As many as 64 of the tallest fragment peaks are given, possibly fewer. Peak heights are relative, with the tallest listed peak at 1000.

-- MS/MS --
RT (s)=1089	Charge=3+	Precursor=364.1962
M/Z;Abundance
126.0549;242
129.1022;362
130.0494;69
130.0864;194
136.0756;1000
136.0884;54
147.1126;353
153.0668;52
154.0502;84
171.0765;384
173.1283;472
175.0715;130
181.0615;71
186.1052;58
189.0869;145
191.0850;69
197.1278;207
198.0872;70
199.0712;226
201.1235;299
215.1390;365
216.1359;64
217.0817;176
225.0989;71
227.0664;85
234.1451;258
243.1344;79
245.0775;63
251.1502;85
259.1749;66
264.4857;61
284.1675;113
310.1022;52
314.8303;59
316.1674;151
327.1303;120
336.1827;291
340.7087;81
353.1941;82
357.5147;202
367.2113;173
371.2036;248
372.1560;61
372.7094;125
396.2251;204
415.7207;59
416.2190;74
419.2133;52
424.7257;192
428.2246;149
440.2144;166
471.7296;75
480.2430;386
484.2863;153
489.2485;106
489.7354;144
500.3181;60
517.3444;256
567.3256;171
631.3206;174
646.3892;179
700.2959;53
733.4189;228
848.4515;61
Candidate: LEDSETRLK (confidence 0.99)
Calculated mass: 1089.5666 Da
Explained intensity: 30%
Neutral mass: 1089.567 Da
Annotated peaks: 147.11 [y1] | 517.34 [y4] | 259.17 [y4++] | 646.39 [y5] | 733.42 [y6] | 367.21 [y6++] | 848.45 [y7] | 424.73 [y7++] | 489.25 [y8++] | 243.13 [b2] | 129.10 [y1-H2O] | 130.09 [y1-NH3] | 500.32 [y4-NH3] | 415.72 [y7-H2O++] | 416.22 [y7-NH3++] | 480.24 [y8-H2O++] | 215.14 [a2]

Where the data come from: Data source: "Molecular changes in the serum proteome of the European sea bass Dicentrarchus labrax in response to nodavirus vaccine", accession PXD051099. Sample organism: Dicentrarchus labrax. Conditions of this sample: material: blood serum. Proteins were subjected to digestion with trypsin. Mass spectrometer: Orbitrap Exploris 480.